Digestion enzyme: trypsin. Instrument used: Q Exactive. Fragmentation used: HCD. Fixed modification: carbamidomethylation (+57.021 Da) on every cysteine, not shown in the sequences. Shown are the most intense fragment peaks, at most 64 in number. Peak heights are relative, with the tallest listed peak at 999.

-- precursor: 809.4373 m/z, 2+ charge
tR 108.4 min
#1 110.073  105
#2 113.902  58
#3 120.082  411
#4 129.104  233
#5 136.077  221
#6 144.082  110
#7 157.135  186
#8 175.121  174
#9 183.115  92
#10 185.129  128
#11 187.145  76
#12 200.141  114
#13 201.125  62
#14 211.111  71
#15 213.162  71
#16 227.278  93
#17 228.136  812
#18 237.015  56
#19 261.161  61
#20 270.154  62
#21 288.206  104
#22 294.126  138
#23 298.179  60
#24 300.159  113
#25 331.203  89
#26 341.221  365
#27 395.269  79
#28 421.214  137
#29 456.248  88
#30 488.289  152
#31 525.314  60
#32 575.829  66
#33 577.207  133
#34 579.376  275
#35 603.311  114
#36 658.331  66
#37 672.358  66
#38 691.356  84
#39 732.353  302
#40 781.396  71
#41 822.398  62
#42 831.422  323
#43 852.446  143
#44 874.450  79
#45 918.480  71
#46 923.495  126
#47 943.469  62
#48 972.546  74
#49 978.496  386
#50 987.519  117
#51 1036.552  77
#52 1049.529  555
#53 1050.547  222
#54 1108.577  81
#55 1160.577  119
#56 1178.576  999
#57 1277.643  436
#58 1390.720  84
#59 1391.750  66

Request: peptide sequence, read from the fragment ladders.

In neutral form, the 2+ precursor at m/z 809.4373 has a mass of 1616.860 Da.

y ladder (C-terminus first), start = water + proton (19.018):
y1 175.121: +156.103 = R
y2 288.206: +113.085 = L/I
y4 488.289: +200.083 = a gap that could be A + E
y5 603.311: +115.022 = D
y6 732.353: +129.042 = E
y7 831.422: +99.069 = V
y8 978.496: +147.074 = F
y9 1049.529: +71.033 = A
y10 1178.576: +129.047 = E
y11 1277.643: +99.067 = V
y12 1390.720: +113.077 = L/I
MH+ - last y ion: 227.15 = a gap that could be A + R, or K + V

b ladder as read from the N-terminus, with a proton (1.007) as the base:
b2 228.136: +227.129 = a gap that could be A + R, or L/I + N, or Q + V
b3 341.221: +113.085 = L/I

That gives <gap 227.129>LVEAFVED<gap 200.083>LR; these steps do not settle the rest. Read L as L or I.

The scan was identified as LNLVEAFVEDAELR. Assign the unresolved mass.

- LN: calculated 227.127, observed 227.129
- AE: calculated 200.080, observed 200.083
Its calculated mass is 1616.841 Da, and the precursor gives 1616.860.

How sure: 90%
Ion assignments: {"F immonium": 120.082, "y1": 175.121, "a2": 200.141, "b2-NH3": 211.111, "int LV": 213.162, "b2": 228.136, "y2": 288.206, "int VEA": 300.159, "b3": 341.221, "int NLVE": 456.248, "y4": 488.289, "y5": 603.311, "y6": 732.353, "y7": 831.422, "y8": 978.496, "y9": 1049.529, "y10-H2O": 1160.577, "y10": 1178.576, "y11": 1277.643, "y12": 1390.720}